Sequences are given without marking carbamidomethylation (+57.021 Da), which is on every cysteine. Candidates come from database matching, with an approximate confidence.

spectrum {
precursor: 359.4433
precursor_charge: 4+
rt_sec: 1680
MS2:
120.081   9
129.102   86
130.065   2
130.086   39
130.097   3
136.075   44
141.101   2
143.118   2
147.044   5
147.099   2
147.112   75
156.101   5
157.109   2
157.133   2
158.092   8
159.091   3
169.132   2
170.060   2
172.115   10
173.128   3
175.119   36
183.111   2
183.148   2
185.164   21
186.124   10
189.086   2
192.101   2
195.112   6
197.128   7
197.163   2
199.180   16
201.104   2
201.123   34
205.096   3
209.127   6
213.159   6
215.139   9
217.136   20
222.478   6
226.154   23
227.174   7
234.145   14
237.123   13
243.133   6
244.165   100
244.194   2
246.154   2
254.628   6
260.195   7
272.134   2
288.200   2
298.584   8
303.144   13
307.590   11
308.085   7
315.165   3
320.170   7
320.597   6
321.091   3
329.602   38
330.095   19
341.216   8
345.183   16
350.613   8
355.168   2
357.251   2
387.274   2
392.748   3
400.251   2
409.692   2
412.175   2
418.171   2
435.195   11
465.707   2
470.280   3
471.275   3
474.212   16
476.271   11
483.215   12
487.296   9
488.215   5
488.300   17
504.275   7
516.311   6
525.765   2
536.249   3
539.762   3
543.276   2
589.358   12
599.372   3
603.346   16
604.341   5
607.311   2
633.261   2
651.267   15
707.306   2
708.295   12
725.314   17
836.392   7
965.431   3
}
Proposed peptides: {"YRDTDGKELLPK": "99%"}
Modified residues: none; Molecular formula: C63H103N17O21; Calculated monoisotopic mass: 1433.7514 Da; Cleavages seen: 10 of 11; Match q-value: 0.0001; Species: Mus musculus
Matched peaks: {"244.165": "y2+", "129.102": "y1-H2O+", "147.112": "y1+", "136.075": "imm. Y", "130.086": "y1-NH3+", "226.154": "y2-H2O+", "474.212": "b8-H2O++", "651.267": "b5+", "303.144": "b2-NH3+", "483.215": "b8++", "708.295": "b6+", "435.195": "b3+", "836.392": "b7+", "320.170": "b2+", "392.748": "y7++", "539.762": "b9++", "536.249": "b4+", "315.165": "internal-GKE", "599.372": "y5+", "965.431": "b8+", "409.692": "b7-H2O++", "633.261": "b5-H2O+", "418.171": "b3-NH3+", "357.251": "y3+"}

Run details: Sample source (organism): Mus musculus. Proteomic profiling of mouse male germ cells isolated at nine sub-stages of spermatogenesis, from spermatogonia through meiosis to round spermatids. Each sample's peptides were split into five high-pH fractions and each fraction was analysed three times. The sample: material: male germ cells; fraction: fraction 2. enzyme=trypsin. Instrument: Q Exactive HF, HCD.